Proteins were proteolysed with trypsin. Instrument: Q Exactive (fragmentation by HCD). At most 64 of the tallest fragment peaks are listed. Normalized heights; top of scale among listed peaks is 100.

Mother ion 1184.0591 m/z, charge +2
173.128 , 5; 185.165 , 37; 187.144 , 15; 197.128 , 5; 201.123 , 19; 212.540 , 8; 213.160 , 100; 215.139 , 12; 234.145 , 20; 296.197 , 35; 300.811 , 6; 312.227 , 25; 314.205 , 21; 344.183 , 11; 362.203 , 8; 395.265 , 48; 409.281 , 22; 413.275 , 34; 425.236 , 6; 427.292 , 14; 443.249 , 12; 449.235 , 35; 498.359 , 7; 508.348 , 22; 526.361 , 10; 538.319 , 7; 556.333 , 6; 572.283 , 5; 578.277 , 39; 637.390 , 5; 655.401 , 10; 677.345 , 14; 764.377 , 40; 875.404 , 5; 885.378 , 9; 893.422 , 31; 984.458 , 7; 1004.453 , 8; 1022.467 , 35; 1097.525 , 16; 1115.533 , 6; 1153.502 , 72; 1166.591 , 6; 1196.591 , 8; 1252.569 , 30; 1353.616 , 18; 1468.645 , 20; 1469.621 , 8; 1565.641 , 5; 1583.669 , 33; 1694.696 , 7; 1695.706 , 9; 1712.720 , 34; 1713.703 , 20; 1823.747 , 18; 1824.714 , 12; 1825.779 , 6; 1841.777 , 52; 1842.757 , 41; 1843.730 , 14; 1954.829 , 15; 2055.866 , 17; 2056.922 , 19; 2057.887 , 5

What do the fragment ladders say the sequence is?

The precursor appears at m/z 1184.0591 with charge 2+; its neutral mass is 2366.104 Da.

y ladder from the C-terminus, baseline water + proton = 19.018:
y2 234.145: +215.127 = tentatively K + S, order unknown
y3 362.203: +128.058 = Q
y4 449.235: +87.032 = S
y5 578.277: +129.042 = E
y6 677.345: +99.068 = V
y7 764.377: +87.032 = S
y8 893.422: +129.045 = E
y9 1022.467: +129.045 = E
y10 1153.502: +131.035 = M
y11 1252.569: +99.067 = V
y12 1353.616: +101.047 = T
y13 1468.645: +115.029 = D
y14 1583.669: +115.024 = D
y15 1712.720: +129.051 = E
y17 1954.829: +242.109 = tentatively E + L/I, or N + Q, order unknown
Step from the last y ion to MH+: 412.28 = a gap, not read here

For the b series, read from the N-terminus and start from a proton (1.007):
b2 213.160: +212.153 = tentatively L/I + V, order unknown
b3 312.227: +99.067 = V
b4 413.275: +101.048 = T
b5 526.361: +113.086 = L/I
b6 655.401: +129.040 = E

These singly charged ions give only part of the sequence: (212.153 Da)VTLEEDDTVMEESVESQ(215.127 Da). Read L as L or I.

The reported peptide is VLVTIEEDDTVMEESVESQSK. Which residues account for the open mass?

212.153: VL, 212.152 by calculation
215.127: SK, 215.127 by calculation
Whole peptide: calculated 2366.105 Da, measured 2366.104.

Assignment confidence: almost certain
Annotated peaks:
mz,ion
173.128,int VT-CO
185.165,a2
187.144,int TI-CO
197.128,int TI-H2O
201.123,int VT
213.160,b2
215.139,int TI
234.145,y2
296.197,int LVT-H2O
312.227,b3
314.205,int LVT
344.183,int TIE
362.203,y3
395.265,b4-H2O
413.275,b4
427.292,int LVTI
443.249,int VTIE
449.235,y4
508.348,b5-H2O
526.361,b5
578.277,y5
637.390,b6-H2O
655.401,b6
677.345,y6
764.377,y7
875.404,y8-H2O
893.422,y8
1004.453,y9-H2O
1022.467,y9
1097.525,b10-H2O
1153.502,y10
1196.591,b11-H2O
1252.569,y11
1353.616,y12
1468.645,y13
1583.669,y14
1694.696,y15-H2O
1695.706,y15-H2O 13C
1712.720,y15
1823.747,y16-H2O
1824.714,y16-NH3
1954.829,y17